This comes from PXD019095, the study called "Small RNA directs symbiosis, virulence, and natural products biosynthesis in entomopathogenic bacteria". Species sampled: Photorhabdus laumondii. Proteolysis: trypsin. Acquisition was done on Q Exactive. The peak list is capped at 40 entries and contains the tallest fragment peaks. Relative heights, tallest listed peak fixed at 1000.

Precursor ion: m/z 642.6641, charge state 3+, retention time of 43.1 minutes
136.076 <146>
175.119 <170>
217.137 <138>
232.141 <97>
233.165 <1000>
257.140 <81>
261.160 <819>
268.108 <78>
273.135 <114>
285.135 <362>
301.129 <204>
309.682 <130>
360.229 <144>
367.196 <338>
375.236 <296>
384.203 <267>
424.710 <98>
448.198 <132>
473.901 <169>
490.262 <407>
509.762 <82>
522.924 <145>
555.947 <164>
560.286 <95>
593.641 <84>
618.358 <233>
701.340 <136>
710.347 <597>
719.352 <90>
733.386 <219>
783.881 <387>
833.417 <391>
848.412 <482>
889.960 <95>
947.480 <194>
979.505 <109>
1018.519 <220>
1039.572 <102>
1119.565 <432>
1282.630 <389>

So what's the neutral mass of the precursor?
M = (m/z − 1.00728) × 3 = 1924.970 Da.

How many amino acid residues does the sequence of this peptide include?
The peptide is 16 residues long.

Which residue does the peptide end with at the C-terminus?
Arginine [R].

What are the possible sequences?
1. FLVFHYTAVDDKDSLR	99%

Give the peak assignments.
a2	233.165
b2	261.160
y12(2+)	710.347
y7	848.412
y10	1119.565
y4	490.262
y14(2+)	833.417
y11	1282.630
y13(2+)	783.881
internal FH	285.135
y6(2+)	367.196
y3	375.236
internal VFH	384.203
y5	618.358
y9	1018.519
y6	733.386
internal HY	301.129
y8	947.480
y1	175.119
y14(3+)	555.947
imm(Y)	136.076
y13(3+)	522.924
b3	360.229
y12-H2O(2+)	701.340
internal FHY	448.198
y5(2+)	309.682
internal HY-CO	273.135
b8	979.505
y7(2+)	424.710
y15(2+)	889.960
y10(2+)	560.286
y15(3+)	593.641
y9(2+)	509.762
internal FH-CO	257.140